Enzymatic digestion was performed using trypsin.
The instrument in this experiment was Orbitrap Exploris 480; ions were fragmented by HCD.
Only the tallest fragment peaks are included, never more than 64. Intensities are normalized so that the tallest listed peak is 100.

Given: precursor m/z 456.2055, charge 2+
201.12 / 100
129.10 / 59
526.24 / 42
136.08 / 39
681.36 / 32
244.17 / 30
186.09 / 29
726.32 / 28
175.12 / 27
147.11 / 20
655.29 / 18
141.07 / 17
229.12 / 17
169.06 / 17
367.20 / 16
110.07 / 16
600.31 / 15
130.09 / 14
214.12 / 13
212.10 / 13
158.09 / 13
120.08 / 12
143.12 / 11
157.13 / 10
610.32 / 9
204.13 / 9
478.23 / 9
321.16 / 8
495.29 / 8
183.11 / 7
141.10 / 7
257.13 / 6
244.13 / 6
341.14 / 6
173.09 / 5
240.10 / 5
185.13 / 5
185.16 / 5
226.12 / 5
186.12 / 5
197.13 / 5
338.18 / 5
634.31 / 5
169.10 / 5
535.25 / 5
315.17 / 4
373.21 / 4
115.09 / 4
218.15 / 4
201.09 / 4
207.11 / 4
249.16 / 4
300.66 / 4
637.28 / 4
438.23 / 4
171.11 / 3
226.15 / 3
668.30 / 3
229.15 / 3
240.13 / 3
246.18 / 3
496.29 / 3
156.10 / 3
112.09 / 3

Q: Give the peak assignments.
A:
112.09: immonium R-NH3
136.08: immonium Y
158.09: a2
169.06: b2-NH3
175.12: y1
186.09: b2
240.10: b3-NH3
257.13: b3
321.16: y2-NH3
338.18: y2
526.24: y4
637.28: y5-H2O
655.29: y5
726.32: y6

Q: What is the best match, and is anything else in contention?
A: ANAEGMYR (99%)

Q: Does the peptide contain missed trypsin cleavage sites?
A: None present.

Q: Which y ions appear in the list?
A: y1, y2, y4, y5 and y6.